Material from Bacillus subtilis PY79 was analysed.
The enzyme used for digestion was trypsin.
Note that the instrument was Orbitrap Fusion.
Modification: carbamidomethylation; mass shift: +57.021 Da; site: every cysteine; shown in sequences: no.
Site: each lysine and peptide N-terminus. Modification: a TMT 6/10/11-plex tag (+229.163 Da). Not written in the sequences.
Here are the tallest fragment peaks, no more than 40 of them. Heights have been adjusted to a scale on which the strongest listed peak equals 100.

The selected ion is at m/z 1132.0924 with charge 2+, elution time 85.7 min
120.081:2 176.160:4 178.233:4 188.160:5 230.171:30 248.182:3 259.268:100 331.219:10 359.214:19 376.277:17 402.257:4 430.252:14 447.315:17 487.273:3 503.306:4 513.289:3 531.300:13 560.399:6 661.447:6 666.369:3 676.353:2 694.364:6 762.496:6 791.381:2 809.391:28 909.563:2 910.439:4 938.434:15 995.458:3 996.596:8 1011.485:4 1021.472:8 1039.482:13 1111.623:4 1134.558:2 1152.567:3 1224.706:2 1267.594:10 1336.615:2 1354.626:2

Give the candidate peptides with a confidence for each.
EATYDETIDSFTTIAK
Confidence in the match: 99%

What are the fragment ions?
120.081 immonium F | 230.171 tag ion | 331.219 a1 | 359.214 b1 | 376.277 y1 | 402.257 a2 | 430.252 b2 | 447.315 y2 | 503.306 a3 | 513.289 b3-18 | 531.300 b3 | 560.399 y3 | 661.447 y4 | 666.369 a4 | 676.353 b4-18 | 694.364 b4 | 762.496 y5 | 791.381 b5-18 | 809.391 b5 | 909.563 y6 | 910.439 a6 | 938.434 b6 | 996.596 y7 | 1011.485 a7 | 1021.472 b7-18 | 1039.482 b7 | 1111.623 y8 | 1134.558 b8-18 | 1152.567 b8 | 1224.706 y9 | 1267.594 b9 | 1336.615 b10-18 | 1354.626 b10

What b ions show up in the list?
b1, b2, b3, b4, b5, b6, b7, b8, b9 and b10.